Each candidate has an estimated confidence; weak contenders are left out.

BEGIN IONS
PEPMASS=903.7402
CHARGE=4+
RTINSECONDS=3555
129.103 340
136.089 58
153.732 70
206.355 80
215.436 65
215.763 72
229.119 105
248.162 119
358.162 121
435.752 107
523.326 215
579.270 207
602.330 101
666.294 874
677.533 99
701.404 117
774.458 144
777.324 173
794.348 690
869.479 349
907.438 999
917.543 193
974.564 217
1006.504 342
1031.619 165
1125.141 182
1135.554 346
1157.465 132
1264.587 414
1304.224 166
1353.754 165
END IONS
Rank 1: [-17.0265]-QALKVLSGALKLDSKNALNIGMVEEVLQSSDETK (confidence 90%)
PTMs: cyclisation to pyroglutamate on the N-terminus
Elemental formula: C156H267N41O54S
Precursor error: +5.2 ppm
Cleavages seen: 12 of 33
Order not fixed by the main ion series: Q1-V5, L6-L18, I20-M22, S30-E32, T33-K34
Labelled peaks: {"y(2)": 248.162, "y(5)": 579.270, "y(6)": 666.294, "y(7)": 794.348, "y(8)": 907.438, "y(9)": 1006.504, "y(10)": 1135.554, "y(11)": 1264.587, "b(5)": 523.326, "b(18)++": 917.543, "b(19)++": 974.564, "b(22)++": 1125.141, "b(25)+++": 869.479, "y(1)-H2O": 129.103, "y(7)-NH3": 777.324, "int. LD": 229.119, "int. VEE": 358.162}

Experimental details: In terms of species, the sample is from Homo sapiens. Proteins were cut into peptides with trypsin. Fragmentation method: HCD.